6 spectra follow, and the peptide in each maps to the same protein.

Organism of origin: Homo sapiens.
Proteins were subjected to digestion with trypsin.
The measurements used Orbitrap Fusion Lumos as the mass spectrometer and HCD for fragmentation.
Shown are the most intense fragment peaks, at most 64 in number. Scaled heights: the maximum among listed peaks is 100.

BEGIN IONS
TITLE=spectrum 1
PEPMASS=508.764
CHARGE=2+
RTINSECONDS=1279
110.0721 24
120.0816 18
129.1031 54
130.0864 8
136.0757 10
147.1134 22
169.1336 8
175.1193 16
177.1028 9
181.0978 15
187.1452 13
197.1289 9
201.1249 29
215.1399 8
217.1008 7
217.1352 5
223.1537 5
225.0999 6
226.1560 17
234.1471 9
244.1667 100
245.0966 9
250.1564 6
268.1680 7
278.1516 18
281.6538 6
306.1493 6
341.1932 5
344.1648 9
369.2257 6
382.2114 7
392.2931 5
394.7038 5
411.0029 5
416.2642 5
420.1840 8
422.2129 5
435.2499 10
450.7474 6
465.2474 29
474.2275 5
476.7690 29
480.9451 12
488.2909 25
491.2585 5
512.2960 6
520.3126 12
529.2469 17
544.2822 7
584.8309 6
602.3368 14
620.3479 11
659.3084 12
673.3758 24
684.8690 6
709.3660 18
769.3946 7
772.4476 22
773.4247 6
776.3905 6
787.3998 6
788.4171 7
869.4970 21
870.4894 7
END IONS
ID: M[Oxidation]PVANPFPK
Probability: 99%
What each peak is:
  120.0816 immonium F
  129.1031 y1-H2O
  130.0864 y1-NH3
  147.1134 y1
  181.0978 b2-CH4SO
  217.1008 a2
  226.1560 y2-H2O
  244.1667 y2
  245.0966 b2
  268.1680 internal-PVA
  344.1648 b3
  382.2114 internal-PVAN
  435.2499 y8(2+)
  465.2474 b5-CH4SO
  476.7690 prec-CH4SO(2+)
  488.2909 y4
  529.2469 b5
  602.3368 y5
  673.3758 y6
  709.3660 b7-CH4SO
  772.4476 y7
  869.4970 y8

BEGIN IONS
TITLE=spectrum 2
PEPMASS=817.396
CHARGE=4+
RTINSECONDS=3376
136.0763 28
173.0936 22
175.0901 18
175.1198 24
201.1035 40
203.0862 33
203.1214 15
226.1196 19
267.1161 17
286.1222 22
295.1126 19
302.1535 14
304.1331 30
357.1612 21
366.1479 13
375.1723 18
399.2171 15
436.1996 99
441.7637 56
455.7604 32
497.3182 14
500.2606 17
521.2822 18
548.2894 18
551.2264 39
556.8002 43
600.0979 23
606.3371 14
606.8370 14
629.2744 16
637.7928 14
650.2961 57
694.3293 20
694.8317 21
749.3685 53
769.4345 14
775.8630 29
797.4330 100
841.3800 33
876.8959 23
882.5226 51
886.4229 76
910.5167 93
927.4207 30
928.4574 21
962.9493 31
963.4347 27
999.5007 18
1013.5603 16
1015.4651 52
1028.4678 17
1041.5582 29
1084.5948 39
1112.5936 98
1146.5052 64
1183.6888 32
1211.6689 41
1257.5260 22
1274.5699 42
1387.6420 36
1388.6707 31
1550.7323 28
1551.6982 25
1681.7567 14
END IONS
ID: LNLREGNIMAVMATAMYLQMEHVVDTC[Carbamidomethyl]R
Probability: 99%
What each peak is:
  136.0763 immonium Y
  173.0936 internal-AT
  175.0901 internal-MA-CO
  175.1198 y1
  203.0862 internal-MA
  267.1161 internal-MY-CO
  286.1222 internal-MAT-H2O
  295.1126 internal-MY
  302.1535 internal-MAV
  304.1331 internal-MAT
  366.1479 internal-AMY
  375.1723 internal-MATA
  399.2171 b7(2+)
  436.1996 y3
  455.7604 b8(2+)
  497.3182 b4
  521.2822 b9(2+)
  548.2894 b10-NH3(2+)
  551.2264 y4
  556.8002 b10(2+)
  606.3371 b11(2+)
  606.8370 b11(2+) M+1
  629.2744 y10-NH3(2+)
  637.7928 y10(2+)
  650.2961 y5
  694.3293 y11(2+)
  694.8317 y11(2+) M+1
  749.3685 y6
  769.4345 a7
  775.8630 y12(2+)
  797.4330 b7
  841.3800 y13(2+)
  876.8959 y14(2+)
  882.5226 a8
  886.4229 y7
  910.5167 b8
  927.4207 y15(2+)
  962.9493 y16(2+)
  1013.5603 a9
  1015.4651 y8
  1028.4678 y17(2+)
  1041.5582 b9
  1084.5948 a10
  1112.5936 b10
  1146.5052 y9
  1211.6689 b11
  1257.5260 y10-NH3
  1274.5699 y10
  1387.6420 y11
  1550.7323 y12
  1681.7567 y13

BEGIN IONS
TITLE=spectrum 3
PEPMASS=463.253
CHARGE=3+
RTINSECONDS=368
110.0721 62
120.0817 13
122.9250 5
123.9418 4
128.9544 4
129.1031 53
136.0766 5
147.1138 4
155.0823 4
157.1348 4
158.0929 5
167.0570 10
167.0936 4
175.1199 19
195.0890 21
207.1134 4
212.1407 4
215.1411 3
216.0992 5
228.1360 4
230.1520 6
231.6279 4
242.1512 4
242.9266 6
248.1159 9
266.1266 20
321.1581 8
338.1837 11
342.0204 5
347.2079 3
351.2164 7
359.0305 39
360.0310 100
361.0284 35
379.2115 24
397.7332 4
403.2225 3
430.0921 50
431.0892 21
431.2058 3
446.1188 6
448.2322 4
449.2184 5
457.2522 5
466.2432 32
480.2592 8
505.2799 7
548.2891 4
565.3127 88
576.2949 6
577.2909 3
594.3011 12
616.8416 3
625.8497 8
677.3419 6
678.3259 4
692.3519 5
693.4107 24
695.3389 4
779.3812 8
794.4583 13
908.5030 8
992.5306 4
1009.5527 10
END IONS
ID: HGAITNTKVQYR
Probability: 99%
What each peak is:
  110.0721 immonium H
  136.0766 immonium Y
  158.0929 y1-NH3
  167.0936 a2
  175.1199 y1
  195.0890 b2
  212.1407 internal-TK-H2O
  215.1411 internal-IT
  216.0992 internal-TN
  228.1360 internal-VQ
  230.1520 internal-TK
  231.6279 b5-H2O(2+)
  242.1512 internal-GAI
  248.1159 b3-H2O
  266.1266 b3
  321.1581 y2-NH3
  338.1837 y2
  347.2079 y5(2+)
  351.2164 a4
  379.2115 b4
  397.7332 y6(2+)
  403.2225 b8-H2O(2+)
  448.2322 y3-H2O
  449.2184 y3-NH3
  457.2522 prec-H2O(3+)
  466.2432 y3
  480.2592 b5
  505.2799 y8(2+)
  548.2891 y4-NH3
  565.3127 y4
  576.2949 b6-H2O
  594.3011 b6
  616.8416 y11-H2O(2+)
  625.8497 y11(2+)
  677.3419 b7-H2O
  678.3259 b7-NH3
  693.4107 y5
  794.4583 y6
  908.5030 y7
  992.5306 y8-NH3
  1009.5527 y8

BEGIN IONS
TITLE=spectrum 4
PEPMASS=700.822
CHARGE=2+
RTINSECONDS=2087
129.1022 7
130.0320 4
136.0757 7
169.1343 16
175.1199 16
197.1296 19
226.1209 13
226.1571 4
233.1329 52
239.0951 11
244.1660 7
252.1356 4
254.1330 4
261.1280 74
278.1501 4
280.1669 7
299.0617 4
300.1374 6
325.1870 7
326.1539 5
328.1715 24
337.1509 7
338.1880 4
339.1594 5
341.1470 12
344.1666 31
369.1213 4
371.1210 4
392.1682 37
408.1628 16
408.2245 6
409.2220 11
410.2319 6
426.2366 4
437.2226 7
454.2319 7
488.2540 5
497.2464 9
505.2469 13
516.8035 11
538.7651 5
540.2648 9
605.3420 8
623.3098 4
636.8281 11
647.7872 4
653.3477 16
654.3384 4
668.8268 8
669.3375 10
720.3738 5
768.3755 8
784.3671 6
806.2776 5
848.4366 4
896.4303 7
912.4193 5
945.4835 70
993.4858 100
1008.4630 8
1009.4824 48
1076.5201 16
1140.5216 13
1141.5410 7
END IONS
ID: M[Oxidation]LM[Oxidation]PQDIMAYR
Probability: 98%
What each peak is:
  136.0757 immonium Y
  175.1199 y1
  197.1296 b2-CH4SO
  233.1329 a2
  261.1280 b2
  338.1880 y2
  341.1470 internal-PQD
  344.1666 b3-CH4SO
  408.1628 b3
  409.2220 y3
  454.2319 internal-PQDI
  497.2464 y8(2+)
  540.2648 y4
  653.3477 y5
  668.8268 prec-CH4SO(2+)
  768.3755 y6
  896.4303 y7
  993.4858 y8
  1076.5201 y9-CH4SO
  1140.5216 y9

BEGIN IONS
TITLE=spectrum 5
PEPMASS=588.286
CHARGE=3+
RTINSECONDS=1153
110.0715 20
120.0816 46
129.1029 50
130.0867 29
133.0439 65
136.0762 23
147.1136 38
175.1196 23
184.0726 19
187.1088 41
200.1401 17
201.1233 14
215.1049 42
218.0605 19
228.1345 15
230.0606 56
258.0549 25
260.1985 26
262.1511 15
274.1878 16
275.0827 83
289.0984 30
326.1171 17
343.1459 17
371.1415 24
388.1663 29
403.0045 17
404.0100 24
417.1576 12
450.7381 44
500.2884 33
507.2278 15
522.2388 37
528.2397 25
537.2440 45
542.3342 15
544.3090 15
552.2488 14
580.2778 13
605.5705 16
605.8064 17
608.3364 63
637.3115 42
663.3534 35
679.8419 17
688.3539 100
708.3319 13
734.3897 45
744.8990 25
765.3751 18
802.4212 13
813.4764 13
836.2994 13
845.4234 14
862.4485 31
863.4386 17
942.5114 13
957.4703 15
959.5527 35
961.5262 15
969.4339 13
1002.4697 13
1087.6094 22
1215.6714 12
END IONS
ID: C[Carbamidomethyl]NIC[Carbamidomethyl]GAQFNRPANLK
Probability: 99%
What each peak is:
  120.0816 immonium F
  129.1029 y1-H2O
  130.0867 y1-NH3
  133.0439 a1
  147.1136 y1
  258.0549 b2-NH3
  260.1985 y2
  275.0827 b2
  289.0984 internal-C[Carbamidomethyl]GA
  371.1415 b3-NH3
  388.1663 b3
  417.1576 internal-C[Carbamidomethyl]GAQ
  542.3342 y5
  544.3090 y9(2+)
  608.3364 y11(2+)
  679.8419 y12-NH3(2+)
  688.3539 y12(2+)
  744.8990 y13(2+)
  959.5527 y8
  1087.6094 y9
  1215.6714 y11

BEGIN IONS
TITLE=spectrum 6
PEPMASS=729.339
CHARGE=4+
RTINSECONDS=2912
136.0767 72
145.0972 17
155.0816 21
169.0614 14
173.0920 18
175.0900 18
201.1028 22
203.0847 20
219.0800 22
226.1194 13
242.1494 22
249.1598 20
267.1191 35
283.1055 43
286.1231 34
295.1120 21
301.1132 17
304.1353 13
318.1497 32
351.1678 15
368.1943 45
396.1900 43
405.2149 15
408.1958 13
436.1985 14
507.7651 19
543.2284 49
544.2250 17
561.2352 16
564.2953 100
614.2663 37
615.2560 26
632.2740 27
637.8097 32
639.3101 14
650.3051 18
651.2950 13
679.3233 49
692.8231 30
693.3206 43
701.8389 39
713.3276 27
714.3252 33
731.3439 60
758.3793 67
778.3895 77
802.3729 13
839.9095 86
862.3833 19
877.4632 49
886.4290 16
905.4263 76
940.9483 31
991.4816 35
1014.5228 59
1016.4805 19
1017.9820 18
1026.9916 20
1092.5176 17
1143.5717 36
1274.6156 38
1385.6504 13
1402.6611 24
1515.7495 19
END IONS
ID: EGNIM[Oxidation]AVMATAMYLQMEHVVDTC[Carbamidomethyl]RK
Probability: 99%
What each peak is:
  136.0767 immonium Y
  145.0972 internal-AT-CO
  155.0816 internal-AT-H2O
  169.0614 b2-H2O
  173.0920 internal-AT
  175.0900 internal-MA-CO
  203.0847 internal-MA
  219.0800 internal-M[Oxidation]A
  242.1494 internal-LQ
  267.1191 internal-MY-CO
  283.1055 b3-H2O
  286.1231 internal-MAT-H2O
  295.1120 internal-MY
  301.1132 b3
  304.1353 internal-MAT
  318.1497 internal-M[Oxidation]AV
  396.1900 b4-H2O
  405.2149 internal-YLQ
  408.1958 internal-MYL
  507.7651 y8(2+)
  543.2284 b5-H2O
  561.2352 b5
  564.2953 y4
  614.2663 b6-H2O
  615.2560 b6-NH3
  632.2740 b6
  637.8097 y10(2+)
  679.3233 y5
  692.8231 y11-H2O(2+)
  693.3206 y11-NH3(2+)
  701.8389 y11(2+)
  713.3276 b7-H2O
  714.3252 b7-NH3
  731.3439 b7
  758.3793 y12(2+)
  778.3895 y6
  839.9095 y13(2+)
  862.3833 b8
  877.4632 y7
  905.4263 y14(2+)
  940.9483 y15(2+)
  991.4816 y16(2+)
  1014.5228 y8
  1017.9820 y17-H2O(2+)
  1026.9916 y17(2+)
  1092.5176 y18(2+)
  1143.5717 y9
  1274.6156 y10
  1385.6504 y11-NH3
  1402.6611 y11
  1515.7495 y12

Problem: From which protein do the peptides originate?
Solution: B-cell lymphoma 6 protein (BCL6, P41182).

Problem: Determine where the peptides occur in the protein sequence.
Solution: LNLREGNIMAVMATAMYLQMEHVVDTCR (95-122), EGNIMAVMATAMYLQMEHVVDTCRK (99-123), MLMPQDIMAYR (148-158), MPVANPFPK (218-226), CNICGAQFNRPANLK (576-590), HGAITNTKVQYR (681-692).

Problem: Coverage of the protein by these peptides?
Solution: In residues: 76 of 706, or 11%.